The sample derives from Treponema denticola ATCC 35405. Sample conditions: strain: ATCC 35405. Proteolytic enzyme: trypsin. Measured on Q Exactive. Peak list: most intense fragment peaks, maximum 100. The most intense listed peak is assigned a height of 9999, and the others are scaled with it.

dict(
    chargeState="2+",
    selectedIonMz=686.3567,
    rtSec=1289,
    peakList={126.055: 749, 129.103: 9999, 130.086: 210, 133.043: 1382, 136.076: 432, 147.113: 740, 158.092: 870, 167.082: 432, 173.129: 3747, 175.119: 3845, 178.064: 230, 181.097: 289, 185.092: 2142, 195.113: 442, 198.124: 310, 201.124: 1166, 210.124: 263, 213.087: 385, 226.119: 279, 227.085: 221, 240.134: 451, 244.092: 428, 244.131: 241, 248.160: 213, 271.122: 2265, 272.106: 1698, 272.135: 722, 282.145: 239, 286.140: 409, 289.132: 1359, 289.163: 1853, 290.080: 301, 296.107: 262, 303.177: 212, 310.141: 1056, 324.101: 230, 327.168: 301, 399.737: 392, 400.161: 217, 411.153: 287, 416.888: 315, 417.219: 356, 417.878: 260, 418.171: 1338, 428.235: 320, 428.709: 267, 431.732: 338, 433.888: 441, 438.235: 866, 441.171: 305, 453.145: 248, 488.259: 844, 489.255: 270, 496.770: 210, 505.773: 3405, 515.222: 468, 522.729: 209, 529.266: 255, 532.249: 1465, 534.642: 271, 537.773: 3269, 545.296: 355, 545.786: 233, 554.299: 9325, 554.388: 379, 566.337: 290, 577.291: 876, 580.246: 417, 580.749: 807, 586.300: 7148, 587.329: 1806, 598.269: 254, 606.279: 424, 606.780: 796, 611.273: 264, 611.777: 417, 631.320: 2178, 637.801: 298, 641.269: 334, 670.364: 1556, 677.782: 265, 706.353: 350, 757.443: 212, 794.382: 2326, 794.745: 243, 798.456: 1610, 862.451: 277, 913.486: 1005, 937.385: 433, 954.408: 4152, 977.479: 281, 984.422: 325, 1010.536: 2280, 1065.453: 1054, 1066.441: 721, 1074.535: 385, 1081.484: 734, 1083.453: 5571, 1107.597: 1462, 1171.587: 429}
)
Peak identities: 175.119 [y1]; 303.177 [y2]; 417.219 [y3]; 488.259 [y4]; 587.329 [y5]; 862.451 [y7]; 431.732 [y7 2+]; 977.479 [y8]; 1074.535 [y9]; 537.773 [y9 2+]; 1171.587 [y10]; 586.300 [y10 2+]; 201.124 [b2]; 158.092 [y1-NH3]; 670.364 [y6-CH4SO]; 798.456 [y7-CH4SO]; 913.486 [y8-CH4SO]; 1010.536 [y9-CH4SO]; 505.773 [y9-CH4SO 2+]; 529.266 [y9-NH3 2+]; 1107.597 [y10-CH4SO]; 554.299 [y10-CH4SO 2+]; 577.291 [y10-H2O 2+]; 173.129 [a2]; 310.141 [int PPD]; 438.235 [int PPDK]
Plausible peptides: {"TVPPDKM(ox)VANQR": "confident"}
Mods: oxidation on M7
Molecular formula: C57H98N18O19S
Backbone bonds with an ion: 9 of 11
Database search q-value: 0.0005
Neutral mass: 1370.699 Da